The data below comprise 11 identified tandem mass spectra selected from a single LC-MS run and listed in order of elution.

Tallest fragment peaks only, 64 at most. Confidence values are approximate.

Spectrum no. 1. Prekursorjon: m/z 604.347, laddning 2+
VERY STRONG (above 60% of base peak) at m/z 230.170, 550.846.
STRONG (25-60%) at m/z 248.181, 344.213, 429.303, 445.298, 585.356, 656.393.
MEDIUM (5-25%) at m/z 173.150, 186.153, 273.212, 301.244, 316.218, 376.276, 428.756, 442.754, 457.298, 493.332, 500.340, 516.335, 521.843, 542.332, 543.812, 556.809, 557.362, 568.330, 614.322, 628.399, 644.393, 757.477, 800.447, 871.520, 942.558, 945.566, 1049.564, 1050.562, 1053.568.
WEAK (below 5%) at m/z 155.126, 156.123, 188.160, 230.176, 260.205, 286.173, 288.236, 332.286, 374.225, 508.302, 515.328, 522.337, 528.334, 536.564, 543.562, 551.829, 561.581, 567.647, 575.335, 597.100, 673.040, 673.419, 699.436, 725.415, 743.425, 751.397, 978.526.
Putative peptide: (tmt)-NIAC(cam)SGK(tmt)
Match confidence: 0.90
Chemical formula: C45[13C]8H92N12[15N]2O15S
Precursor neutral mass: 1206.679 Da
Labelled peaks: cleaved tag at 230.170; a(1) at 316.218; b(1) at 344.213; y(1) at 376.276; a(2) at 429.303; b(2) at 457.298; a(3) at 500.340; b(3) at 528.334; y(5) at 751.397

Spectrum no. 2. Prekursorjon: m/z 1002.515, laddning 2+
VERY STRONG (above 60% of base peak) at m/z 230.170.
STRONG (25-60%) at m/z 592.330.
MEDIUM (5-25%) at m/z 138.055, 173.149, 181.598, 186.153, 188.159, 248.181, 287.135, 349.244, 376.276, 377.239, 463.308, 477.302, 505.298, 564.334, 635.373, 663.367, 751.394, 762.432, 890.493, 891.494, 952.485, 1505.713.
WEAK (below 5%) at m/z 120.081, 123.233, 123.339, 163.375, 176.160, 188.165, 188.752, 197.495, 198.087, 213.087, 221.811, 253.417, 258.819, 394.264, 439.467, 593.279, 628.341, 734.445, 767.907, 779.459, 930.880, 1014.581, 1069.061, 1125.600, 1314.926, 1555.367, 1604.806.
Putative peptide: (tmt)-FQSAVQYAEC(cam)QSK(tmt)
Match confidence: 0.99
Chemical formula: C82[13C]8H140N20[15N]2O27S
Precursor neutral mass: 2003.015 Da
Labelled peaks: imm. F at 120.081; cleaved tag at 230.170; int. QSA at 287.135; a(1) at 349.244; y(1) at 376.276; b(1) at 377.239; y(2) at 463.308; a(2) at 477.302; b(2) at 505.298; a(3) at 564.334; b(3) at 592.330; a(4) at 635.373; b(4) at 663.367; a(5) at 734.445; y(4) at 751.394; b(5) at 762.432; b(6) at 890.493

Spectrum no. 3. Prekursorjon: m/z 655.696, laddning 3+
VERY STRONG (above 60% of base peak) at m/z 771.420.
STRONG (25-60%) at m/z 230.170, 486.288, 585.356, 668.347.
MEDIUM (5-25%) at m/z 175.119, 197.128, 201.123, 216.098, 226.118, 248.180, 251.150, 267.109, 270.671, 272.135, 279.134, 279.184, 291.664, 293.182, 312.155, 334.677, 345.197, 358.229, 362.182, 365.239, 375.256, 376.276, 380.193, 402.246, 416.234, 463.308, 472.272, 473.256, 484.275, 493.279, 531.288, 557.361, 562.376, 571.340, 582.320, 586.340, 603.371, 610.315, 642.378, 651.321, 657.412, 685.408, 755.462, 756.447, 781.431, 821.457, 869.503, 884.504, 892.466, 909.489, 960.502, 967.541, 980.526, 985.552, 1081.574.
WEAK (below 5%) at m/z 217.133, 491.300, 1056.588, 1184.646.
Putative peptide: (tmt)-QQVADLTAQLHELNR
Match confidence: 0.99
Chemical formula: C81[13C]4H142N25[15N]O27
Precursor neutral mass: 1964.066 Da
Labelled peaks: y(1) at 175.119; cleaved tag at 230.170; int. LH at 251.150; int. HE at 267.109; y(2)-NH3 at 272.135; y(5)++ at 334.677; b(1) at 358.229; int. LHE-H2O at 362.182; int. LHE at 380.193; y(3) at 402.246; b(2) at 486.288; int. LHEL at 493.279; y(4) at 531.288; a(3) at 557.361; b(3) at 585.356; y(5)-NH3 at 651.321; y(5) at 668.347; b(5) at 771.420; y(6) at 781.431; b(6) at 884.504; y(7)-NH3 at 892.466; y(7) at 909.489; b(7)-H2O at 967.541; y(8) at 980.526; b(7) at 985.552; b(8) at 1056.588; y(9) at 1081.574; b(9) at 1184.646

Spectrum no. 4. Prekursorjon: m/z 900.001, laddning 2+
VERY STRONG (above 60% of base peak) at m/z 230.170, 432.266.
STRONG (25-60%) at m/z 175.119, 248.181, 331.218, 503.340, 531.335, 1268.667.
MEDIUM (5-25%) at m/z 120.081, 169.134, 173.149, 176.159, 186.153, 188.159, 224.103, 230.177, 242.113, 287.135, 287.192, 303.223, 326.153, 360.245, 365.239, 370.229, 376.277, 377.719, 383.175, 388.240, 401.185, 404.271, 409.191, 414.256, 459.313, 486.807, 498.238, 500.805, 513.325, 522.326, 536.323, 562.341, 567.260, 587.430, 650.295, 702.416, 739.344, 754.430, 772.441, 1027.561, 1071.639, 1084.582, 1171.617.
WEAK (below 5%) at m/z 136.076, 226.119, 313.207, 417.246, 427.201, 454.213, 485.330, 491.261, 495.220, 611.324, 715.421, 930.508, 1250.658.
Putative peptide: (tmt)-TTVPSGPPMTAILER
Match confidence: 0.99
Chemical formula: C76[13C]4H136N19[15N]O24S
Precursor neutral mass: 1797.987 Da
Labelled peaks: y(1) at 175.119; int. PSG-H2O at 224.103; cleaved tag at 230.170; int. PSG at 242.113; y(2)-NH3 at 287.135; a(1) at 303.223; int. PPM at 326.153; b(1) at 331.218; int. GPPM at 383.175; int. PMTA at 401.185; a(2) at 404.271; b(2)-H2O at 414.256; y(3) at 417.246; int. PPMT at 427.201; b(2) at 432.266; int. PPMTA at 498.238; a(3) at 503.340; b(3)-H2O at 513.325; b(3) at 531.335; int. PSGPPM at 567.260; int. PPMTAI at 611.324; y(6) at 702.416; b(5) at 715.421; b(6)-H2O at 754.430; b(6) at 772.441; y(8) at 930.508; y(9) at 1027.561; y(10) at 1084.582; y(11) at 1171.617; y(12)-H2O at 1250.658; y(12) at 1268.667

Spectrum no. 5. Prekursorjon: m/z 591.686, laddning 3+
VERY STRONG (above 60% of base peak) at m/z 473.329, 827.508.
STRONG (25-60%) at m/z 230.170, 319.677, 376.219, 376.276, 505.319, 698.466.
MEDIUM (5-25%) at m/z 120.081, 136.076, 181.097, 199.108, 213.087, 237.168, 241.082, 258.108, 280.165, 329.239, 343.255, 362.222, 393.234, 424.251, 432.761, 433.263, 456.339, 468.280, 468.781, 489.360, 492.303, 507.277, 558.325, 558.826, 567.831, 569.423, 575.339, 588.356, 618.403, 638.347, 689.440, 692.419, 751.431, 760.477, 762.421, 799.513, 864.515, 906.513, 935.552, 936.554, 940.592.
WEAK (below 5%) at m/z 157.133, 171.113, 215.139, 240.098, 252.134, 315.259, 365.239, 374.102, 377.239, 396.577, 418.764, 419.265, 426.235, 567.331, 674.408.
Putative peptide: (tmt)-ILLEELASSDPK(tmt)
Match confidence: 0.99
Chemical formula: C74[13C]8H139N15[15N]2O25
Precursor neutral mass: 1772.036 Da
Labelled peaks: cleaved tag at 230.170; y(2)++ at 237.168; a(1) at 315.259; b(1) at 343.255; y(1) at 376.276; b(2) at 456.339; y(2) at 473.329; b(3) at 569.423; y(3) at 588.356; b(4) at 698.466; y(5) at 762.421; a(5) at 799.513; b(5) at 827.508; b(6) at 940.592

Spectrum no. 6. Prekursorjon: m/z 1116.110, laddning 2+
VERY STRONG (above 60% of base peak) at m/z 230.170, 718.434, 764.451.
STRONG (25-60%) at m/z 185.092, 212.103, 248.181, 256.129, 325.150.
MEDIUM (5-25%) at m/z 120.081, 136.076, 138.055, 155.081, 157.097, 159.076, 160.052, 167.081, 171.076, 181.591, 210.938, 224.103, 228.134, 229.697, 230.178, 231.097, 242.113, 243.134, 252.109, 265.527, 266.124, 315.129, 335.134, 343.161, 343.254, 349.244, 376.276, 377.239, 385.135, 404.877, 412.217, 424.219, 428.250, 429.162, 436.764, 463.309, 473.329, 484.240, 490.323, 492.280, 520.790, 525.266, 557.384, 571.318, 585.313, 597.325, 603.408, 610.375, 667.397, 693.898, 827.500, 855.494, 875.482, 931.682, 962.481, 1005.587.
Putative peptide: (ac)-AAASVTSPGSLELLQPGFSK(tmt)
Match confidence: 0.90
Chemical formula: C97[13C]4H164N23[15N]O32
Precursor neutral mass: 2230.205 Da
Labelled peaks: imm. F at 120.081; a(2) at 157.097; b(2)-H2O at 167.081; b(2) at 185.092; int. SPG-H2O at 224.103; a(3) at 228.134; cleaved tag at 230.170; int. SPG at 242.113; b(3) at 256.129; b(4)-H2O at 325.150; b(4) at 343.161; y(1) at 376.276; b(5)-H2O at 424.219; y(2) at 463.309; int. PGSLE at 484.240; b(6)-H2O at 525.266; int. PGSLEL at 597.325; y(3) at 610.375; y(4) at 667.397; y(5) at 764.451; y(6)-NH3 at 875.482; y(7) at 1005.587

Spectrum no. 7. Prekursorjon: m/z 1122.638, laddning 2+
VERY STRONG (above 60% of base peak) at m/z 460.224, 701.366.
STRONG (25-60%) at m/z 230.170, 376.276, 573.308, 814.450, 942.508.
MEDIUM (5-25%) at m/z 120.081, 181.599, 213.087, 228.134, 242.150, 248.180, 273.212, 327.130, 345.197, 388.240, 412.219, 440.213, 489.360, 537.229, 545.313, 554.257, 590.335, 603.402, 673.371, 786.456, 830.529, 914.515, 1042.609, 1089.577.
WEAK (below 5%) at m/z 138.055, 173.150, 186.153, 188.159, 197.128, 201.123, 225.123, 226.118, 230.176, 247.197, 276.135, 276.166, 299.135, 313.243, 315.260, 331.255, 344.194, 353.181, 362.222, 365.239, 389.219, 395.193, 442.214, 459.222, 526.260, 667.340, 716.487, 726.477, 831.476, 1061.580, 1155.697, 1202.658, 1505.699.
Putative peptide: (tmt)-DDIQIQFLPDNINIK(tmt)
Match confidence: 0.99
Chemical formula: C96[13C]8H168N22[15N]2O30
Precursor neutral mass: 2243.261 Da
Labelled peaks: imm. F at 120.081; int. PD at 213.087; int. NI at 228.134; cleaved tag at 230.170; int. IQ at 242.150; int. QF at 276.135; int. PDN at 327.130; b(1) at 345.197; y(1) at 376.276; int. IQF at 389.219; int. LPDN at 440.213; b(2)-H2O at 442.214; b(2) at 460.224; y(2) at 489.360; a(3) at 545.313; int. PDNIN at 554.257; b(3) at 573.308; y(3) at 603.402; int. PDNINI at 667.340; a(4) at 673.371; b(4) at 701.366; y(4) at 716.487; a(5) at 786.456; b(5) at 814.450; y(5) at 830.529; a(6) at 914.515; b(6) at 942.508; y(7) at 1042.609; a(7) at 1061.580; b(7) at 1089.577; y(8) at 1155.697; b(8) at 1202.658

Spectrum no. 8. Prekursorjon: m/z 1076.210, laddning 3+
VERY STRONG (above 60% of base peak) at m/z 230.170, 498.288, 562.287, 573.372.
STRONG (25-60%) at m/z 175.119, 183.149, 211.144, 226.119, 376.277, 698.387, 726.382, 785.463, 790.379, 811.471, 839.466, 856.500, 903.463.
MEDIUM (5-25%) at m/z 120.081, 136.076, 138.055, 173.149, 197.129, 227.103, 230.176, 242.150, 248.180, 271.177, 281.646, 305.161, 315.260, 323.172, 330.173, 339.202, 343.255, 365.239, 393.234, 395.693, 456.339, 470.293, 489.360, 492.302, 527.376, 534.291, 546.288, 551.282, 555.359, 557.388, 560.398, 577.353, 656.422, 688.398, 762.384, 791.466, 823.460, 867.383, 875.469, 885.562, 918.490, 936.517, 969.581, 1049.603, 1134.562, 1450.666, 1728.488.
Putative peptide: (tmt)-M(ox)GQPMLPILPPQLDSNDSETEDATLLR
Match confidence: 0.90
Chemical formula: C135[13C]4H229N34[15N]O48S2
Precursor neutral mass: 3225.608 Da
Labelled peaks: y(1) at 175.119; cleaved tag at 230.170; y(2)-NH3 at 271.177; int. PPQ at 323.172; int. PQL at 339.202; b(3)-CH4SO at 498.288; a(3) at 534.291; int. PPQLD at 551.282; y(5)-H2O at 555.359; b(3) at 562.287; y(5) at 573.372; y(6) at 688.398; b(5)-CH4SO at 726.382; a(5) at 762.384; b(5) at 790.379; b(6)-CH4SO at 839.466; a(6) at 875.469; b(6) at 903.463; y(8) at 918.490; b(7)-CH4SO at 936.517; b(8)-CH4SO at 1049.603; y(10) at 1134.562; y(13) at 1450.666

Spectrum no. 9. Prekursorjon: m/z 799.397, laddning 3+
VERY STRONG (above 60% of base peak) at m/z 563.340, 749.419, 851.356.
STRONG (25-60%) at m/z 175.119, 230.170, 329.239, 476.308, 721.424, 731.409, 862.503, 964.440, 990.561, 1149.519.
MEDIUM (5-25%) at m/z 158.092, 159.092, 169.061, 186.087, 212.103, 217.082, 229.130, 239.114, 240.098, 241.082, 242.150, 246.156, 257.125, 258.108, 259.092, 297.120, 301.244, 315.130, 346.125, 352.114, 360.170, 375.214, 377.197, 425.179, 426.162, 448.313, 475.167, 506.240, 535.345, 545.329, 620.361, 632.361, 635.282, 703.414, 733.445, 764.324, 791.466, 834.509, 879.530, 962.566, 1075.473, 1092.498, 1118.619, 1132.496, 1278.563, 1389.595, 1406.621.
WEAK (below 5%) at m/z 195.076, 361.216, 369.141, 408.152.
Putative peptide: (tmt)-VFSWLQQEGQLSEEEMAR
Match confidence: 0.99
Chemical formula: C102[13C]4H163N26[15N]O34S
Precursor neutral mass: 2395.169 Da
Labelled peaks: y(1)-NH3 at 158.092; imm. W at 159.092; y(1) at 175.119; int. GQ at 186.087; int. SE at 217.082; y(2)-NH3 at 229.130; cleaved tag at 230.170; int. QE-H2O at 240.098; int. EE-H2O at 241.082; int. LQ at 242.150; y(2) at 246.156; int. QQ at 257.125; int. QE at 258.108; int. EE at 259.092; int. QEG-H2O at 297.120; a(1) at 301.244; int. QEG at 315.130; b(1) at 329.239; int. SEE at 346.125; y(3)-NH3 at 360.170; y(3) at 377.197; a(2) at 448.313; int. SEEE at 475.167; b(2) at 476.308; y(4) at 506.240; a(3) at 535.345; b(3)-H2O at 545.329; b(3) at 563.340; y(5) at 635.282; a(4) at 721.424; b(4)-H2O at 731.409; b(4) at 749.419; y(6) at 764.324; a(5) at 834.509; y(7) at 851.356; b(5) at 862.503; a(6) at 962.566; y(8) at 964.440; b(6) at 990.561; y(9)-NH3 at 1075.473; y(9) at 1092.498; b(7) at 1118.619; y(10)-NH3 at 1132.496; y(10) at 1149.519; y(11) at 1278.563; y(12)-NH3 at 1389.595; y(12) at 1406.621

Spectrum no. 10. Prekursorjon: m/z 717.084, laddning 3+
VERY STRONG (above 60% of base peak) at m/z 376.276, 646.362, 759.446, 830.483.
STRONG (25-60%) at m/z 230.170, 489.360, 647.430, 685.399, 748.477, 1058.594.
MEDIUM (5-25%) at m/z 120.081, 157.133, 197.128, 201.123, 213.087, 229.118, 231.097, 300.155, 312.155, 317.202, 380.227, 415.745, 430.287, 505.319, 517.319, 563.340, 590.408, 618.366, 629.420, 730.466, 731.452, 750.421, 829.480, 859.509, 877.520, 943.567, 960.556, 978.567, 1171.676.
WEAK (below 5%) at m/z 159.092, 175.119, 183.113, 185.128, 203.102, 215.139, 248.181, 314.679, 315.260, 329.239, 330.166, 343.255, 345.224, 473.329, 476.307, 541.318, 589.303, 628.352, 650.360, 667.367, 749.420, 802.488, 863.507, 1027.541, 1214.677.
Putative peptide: (tmt)-SLSEIAIDLTETGTLK(tmt)
Match confidence: 0.99
Chemical formula: C89[13C]8H167N19[15N]2O32
Precursor neutral mass: 2148.230 Da
Labelled peaks: int. IA-CO at 157.133; int. LS-H2O at 183.113; int. IA at 185.128; int. LT-H2O at 197.128; int. LS at 201.123; int. TE-CO at 203.102; int. TE-H2O at 213.087; int. LT at 215.139; int. ID at 229.118; cleaved tag at 230.170; int. TE at 231.097; int. AID at 300.155; int. LSE-H2O at 312.155; b(1) at 317.202; int. LSE at 330.166; y(1) at 376.276; b(2) at 430.287; y(2) at 489.360; b(3) at 517.319; y(3) at 590.408; a(4) at 618.366; b(4)-H2O at 628.352; y(4)-H2O at 629.420; b(4) at 646.362; y(4) at 647.430; y(5)-H2O at 730.466; y(5)-NH3 at 731.452; y(5) at 748.477; b(5) at 759.446; a(6) at 802.488; b(6) at 830.483; y(6)-H2O at 859.509; y(6) at 877.520; b(7) at 943.567; y(7)-H2O at 960.556; y(7) at 978.567; b(8) at 1058.594; b(9) at 1171.676

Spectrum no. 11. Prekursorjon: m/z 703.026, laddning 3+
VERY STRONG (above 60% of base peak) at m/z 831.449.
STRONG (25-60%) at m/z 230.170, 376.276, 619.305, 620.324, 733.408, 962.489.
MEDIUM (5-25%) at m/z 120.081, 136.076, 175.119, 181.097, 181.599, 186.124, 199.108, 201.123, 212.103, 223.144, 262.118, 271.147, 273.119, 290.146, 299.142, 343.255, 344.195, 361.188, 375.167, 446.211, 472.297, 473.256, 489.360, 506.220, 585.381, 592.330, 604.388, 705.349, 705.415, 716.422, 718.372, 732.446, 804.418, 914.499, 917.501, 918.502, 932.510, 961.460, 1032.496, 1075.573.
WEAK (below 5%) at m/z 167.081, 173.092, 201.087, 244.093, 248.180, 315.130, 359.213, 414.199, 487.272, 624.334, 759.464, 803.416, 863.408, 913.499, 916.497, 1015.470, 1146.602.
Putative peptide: (tmt)-LELMDMIAENVLSEDR
Match confidence: 0.99
Chemical formula: C86[13C]4H152N21[15N]O31S2
Precursor neutral mass: 2106.056 Da
Labelled peaks: int. AE-CO at 173.092; y(1) at 175.119; int. AE at 201.087; int. LS at 201.123; cleaved tag at 230.170; int. EN at 244.093; y(2)-NH3 at 273.119; y(2) at 290.146; int. AEN at 315.130; b(1) at 343.255; int. AENV at 414.199; b(2) at 472.297; y(4) at 506.220; b(3) at 585.381; y(5) at 619.305; b(4) at 716.422; y(6) at 718.372; b(5) at 831.449; y(8) at 961.460; b(6) at 962.489; y(9)-NH3 at 1015.470; y(9) at 1032.496; b(7) at 1075.573; b(8) at 1146.602

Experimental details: Derived from Rattus norvegicus. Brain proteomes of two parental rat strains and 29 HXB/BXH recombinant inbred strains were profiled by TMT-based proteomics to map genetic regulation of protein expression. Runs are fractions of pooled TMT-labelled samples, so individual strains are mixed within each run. Recorded for this sample: material: whole brain. Enzymatic digestion was performed using trypsin. The spectra come from Orbitrap Fusion, and fragmentation was by HCD.